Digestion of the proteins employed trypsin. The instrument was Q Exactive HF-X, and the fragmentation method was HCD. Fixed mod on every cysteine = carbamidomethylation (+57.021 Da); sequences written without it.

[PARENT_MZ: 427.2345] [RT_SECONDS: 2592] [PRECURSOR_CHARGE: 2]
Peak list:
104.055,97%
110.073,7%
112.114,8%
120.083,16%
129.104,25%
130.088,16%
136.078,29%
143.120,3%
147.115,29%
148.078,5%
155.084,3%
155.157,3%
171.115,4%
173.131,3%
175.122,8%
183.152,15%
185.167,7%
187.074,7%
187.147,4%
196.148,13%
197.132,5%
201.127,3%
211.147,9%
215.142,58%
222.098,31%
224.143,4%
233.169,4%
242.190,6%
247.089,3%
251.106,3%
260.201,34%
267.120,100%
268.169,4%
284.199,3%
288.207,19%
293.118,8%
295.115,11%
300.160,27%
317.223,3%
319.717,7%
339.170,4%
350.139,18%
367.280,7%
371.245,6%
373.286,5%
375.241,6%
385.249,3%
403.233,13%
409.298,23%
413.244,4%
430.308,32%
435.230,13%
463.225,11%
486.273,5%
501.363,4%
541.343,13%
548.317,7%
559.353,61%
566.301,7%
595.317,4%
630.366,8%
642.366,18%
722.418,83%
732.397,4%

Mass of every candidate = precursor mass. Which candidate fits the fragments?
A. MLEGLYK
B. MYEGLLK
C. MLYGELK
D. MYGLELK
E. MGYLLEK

Answer B: MYEGLLK. Matching the b and y ions to the spectrum gives 2 for A, 7 for B, 3 for C, 5 for D and 2 for E.

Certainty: confident, 99%
Annotated peaks: 104.055 [M immonium]; 129.104 [y1-H2O]; 130.088 [y1-NH3]; 136.078 [Y immonium]; 143.120 [int(GL-CO)]; 147.115 [y1]; 171.115 [int(GL)]; 187.074 [int(EG)]; 242.190 [y2-H2O]; 260.201 [y2]; 267.120 [a2]; 284.199 [int(GLL)]; 293.118 [int(YE)]; 295.115 [b2]; 300.160 [int(EGL)]; 350.139 [int(YEG)]; 373.286 [y3]; 413.244 [int(EGLL)]; 430.308 [y4]; 463.225 [int(YEGL)]; 541.343 [y5-H2O]; 559.353 [y5]; 722.418 [y6]